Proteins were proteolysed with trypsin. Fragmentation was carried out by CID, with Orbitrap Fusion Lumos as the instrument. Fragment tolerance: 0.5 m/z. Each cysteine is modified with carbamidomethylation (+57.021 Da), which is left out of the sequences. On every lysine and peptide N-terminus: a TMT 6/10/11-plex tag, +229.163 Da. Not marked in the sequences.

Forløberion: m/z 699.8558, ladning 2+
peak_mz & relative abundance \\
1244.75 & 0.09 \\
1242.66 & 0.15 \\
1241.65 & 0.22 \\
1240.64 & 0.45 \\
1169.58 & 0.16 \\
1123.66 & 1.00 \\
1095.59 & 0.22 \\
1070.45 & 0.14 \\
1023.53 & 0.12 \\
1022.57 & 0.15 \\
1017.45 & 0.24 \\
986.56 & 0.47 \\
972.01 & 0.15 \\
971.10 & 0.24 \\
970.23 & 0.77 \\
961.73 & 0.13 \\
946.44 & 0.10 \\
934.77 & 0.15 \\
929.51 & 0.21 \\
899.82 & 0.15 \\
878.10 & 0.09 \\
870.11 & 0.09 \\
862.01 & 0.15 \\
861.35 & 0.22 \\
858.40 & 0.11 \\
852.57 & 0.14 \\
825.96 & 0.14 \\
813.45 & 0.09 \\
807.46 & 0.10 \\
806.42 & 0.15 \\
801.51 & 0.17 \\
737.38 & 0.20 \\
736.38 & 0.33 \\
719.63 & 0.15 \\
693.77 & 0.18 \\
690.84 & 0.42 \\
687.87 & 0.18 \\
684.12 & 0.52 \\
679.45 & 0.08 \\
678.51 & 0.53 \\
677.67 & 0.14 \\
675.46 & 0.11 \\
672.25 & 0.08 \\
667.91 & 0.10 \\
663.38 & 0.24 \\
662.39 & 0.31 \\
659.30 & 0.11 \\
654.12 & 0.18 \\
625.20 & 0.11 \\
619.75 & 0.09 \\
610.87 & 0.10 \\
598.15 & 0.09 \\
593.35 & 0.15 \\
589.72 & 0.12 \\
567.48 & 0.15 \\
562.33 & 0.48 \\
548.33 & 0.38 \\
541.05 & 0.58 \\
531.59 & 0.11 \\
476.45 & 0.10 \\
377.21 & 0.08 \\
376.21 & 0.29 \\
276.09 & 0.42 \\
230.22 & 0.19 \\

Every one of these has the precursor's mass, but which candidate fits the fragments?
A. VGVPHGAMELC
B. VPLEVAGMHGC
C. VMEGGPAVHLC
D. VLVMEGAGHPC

VLVMEGAGHPC, listed as D. How many b and y ions match? 3 for A, 2 for B, 5 for C and 12 for D.

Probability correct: 0.99
Labelled peaks:
- 276.09: y2
- 541.05: y5
- 598.15: y6
- 1070.45: y10
- 801.51: b5
- 929.51: b7
- 986.56: b8
- 1123.66: b9
- 562.33: b9^2
- 1095.59: a9
- 858.40: y8 or b6
- 690.84: precursor-H2O^2